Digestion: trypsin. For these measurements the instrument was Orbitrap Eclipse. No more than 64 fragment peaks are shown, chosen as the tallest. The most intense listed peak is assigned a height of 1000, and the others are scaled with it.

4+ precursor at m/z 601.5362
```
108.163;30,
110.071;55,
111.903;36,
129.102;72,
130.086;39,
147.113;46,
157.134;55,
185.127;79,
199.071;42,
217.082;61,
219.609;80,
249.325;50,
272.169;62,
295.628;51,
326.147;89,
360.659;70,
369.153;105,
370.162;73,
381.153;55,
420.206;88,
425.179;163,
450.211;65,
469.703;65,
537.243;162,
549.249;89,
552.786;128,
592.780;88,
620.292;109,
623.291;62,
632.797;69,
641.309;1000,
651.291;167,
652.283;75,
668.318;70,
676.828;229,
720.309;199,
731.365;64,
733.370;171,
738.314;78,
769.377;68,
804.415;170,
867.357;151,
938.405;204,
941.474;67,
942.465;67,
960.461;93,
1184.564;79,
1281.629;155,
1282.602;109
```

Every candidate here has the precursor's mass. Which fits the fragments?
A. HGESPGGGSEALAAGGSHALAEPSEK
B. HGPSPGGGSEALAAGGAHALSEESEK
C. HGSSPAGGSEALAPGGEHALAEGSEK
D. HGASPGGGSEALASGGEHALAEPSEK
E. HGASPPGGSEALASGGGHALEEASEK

Choose C, HGSSPAGGSEALAPGGEHALAEGSEK.

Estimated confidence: 99%
Labelled peaks: [(110.071, "Imm-H"), (129.102, "y1-H2O"), (130.086, "y1-NH3"), (147.113, "y1"), (157.134, "internal-AL-CO"), (185.127, "internal-AL"), (199.071, "internal-SE-H2O"), (217.082, "internal-SE"), (326.147, "b8^2"), (360.659, "b9-H2O^2"), (369.153, "b4"), (381.153, "internal-GGEH"), (420.206, "y4"), (425.179, "b10-H2O^2"), (469.703, "b11^2"), (537.243, "b6"), (549.249, "y5"), (592.780, "y12^2"), (620.292, "y6"), (623.291, "a8"), (632.797, "y13-NH3^2"), (641.309, "y13^2"), (651.291, "b8"), (668.318, "y14-NH3^2"), (676.828, "y14^2"), (720.309, "b9-H2O"), (733.370, "y7"), (738.314, "b9"), (804.415, "y8"), (867.357, "b10"), (938.405, "b11"), (941.474, "y9"), (960.461, "y21-H2O^2"), (1184.564, "y12"), (1281.629, "y13")]